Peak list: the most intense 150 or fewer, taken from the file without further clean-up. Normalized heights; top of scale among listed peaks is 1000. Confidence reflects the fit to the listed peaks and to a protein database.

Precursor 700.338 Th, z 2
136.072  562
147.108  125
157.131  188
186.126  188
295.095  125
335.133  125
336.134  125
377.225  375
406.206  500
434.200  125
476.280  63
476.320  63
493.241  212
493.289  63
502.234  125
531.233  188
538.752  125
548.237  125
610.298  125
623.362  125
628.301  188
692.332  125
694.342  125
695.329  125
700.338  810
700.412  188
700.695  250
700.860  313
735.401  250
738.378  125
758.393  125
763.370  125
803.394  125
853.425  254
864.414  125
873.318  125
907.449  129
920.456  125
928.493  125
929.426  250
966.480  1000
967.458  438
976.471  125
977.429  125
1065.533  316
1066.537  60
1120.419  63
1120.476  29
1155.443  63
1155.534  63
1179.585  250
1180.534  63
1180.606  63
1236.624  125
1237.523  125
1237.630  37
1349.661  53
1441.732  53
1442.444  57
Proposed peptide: YGNVNNDFVMVK, secure
Modified residues: none
Elemental formula: C62H94N16O19S
Theoretical neutral mass: 1398.6602 Da
Matched intensity: 45%
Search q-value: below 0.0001
Precursor neutral mass: 1398.661 Da
Order not fixed by the main ion series: M10-K12
Peak annotations: 136.072 -> Imm-Y, 335.133 -> b3, 377.225 -> y3, 406.206 -> a4, 434.200 -> b4, 476.280 -> y4, 548.237 -> b5, 610.298 -> y11-NH3++, 623.362 -> y5, 700.338 -> p++, 738.378 -> y6, 966.480 -> y8, 1065.533 -> y9, 1066.537 -> y9 isotope, 1179.585 -> y10, 1236.624 -> y11, 1237.630 -> y11 isotope

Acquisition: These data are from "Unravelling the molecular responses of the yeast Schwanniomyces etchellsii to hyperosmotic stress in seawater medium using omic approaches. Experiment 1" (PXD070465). The sample: organism: Schwanniomyces etchellsii; strain: CECT 11406; material: yeast cells. enzyme=trypsin. Tandem mass spectra were obtained on TripleTOF 6600+.